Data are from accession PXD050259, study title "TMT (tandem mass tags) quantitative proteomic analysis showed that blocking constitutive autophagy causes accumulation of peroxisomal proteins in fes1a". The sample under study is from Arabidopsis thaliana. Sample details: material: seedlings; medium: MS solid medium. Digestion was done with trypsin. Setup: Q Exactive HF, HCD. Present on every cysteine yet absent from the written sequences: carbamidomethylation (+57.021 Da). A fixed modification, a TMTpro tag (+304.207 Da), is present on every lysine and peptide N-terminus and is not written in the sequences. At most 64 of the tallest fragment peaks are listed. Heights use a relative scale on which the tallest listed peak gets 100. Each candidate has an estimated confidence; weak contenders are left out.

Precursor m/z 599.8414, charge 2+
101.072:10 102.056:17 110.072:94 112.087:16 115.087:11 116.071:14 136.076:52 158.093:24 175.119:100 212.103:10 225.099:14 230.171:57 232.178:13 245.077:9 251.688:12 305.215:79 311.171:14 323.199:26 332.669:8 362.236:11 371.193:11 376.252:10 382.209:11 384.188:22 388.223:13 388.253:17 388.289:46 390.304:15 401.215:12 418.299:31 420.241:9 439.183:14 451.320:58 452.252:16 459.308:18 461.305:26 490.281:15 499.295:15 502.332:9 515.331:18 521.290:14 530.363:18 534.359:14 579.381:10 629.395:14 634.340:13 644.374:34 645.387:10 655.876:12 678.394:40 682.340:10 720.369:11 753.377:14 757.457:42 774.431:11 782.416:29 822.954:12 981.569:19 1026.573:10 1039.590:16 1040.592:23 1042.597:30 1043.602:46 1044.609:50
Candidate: TDLVAYGR
Assignment confidence: 45%
Runners-up: something unlisted, 55%
Observed mass: 1197.668 Da
Annotation: 112.087 is immonium R-NH3, 136.076 is immonium Y, 158.093 is y1-NH3, 175.119 is y1, 305.215 is tag ion, 521.290 is b2, 678.394 is y6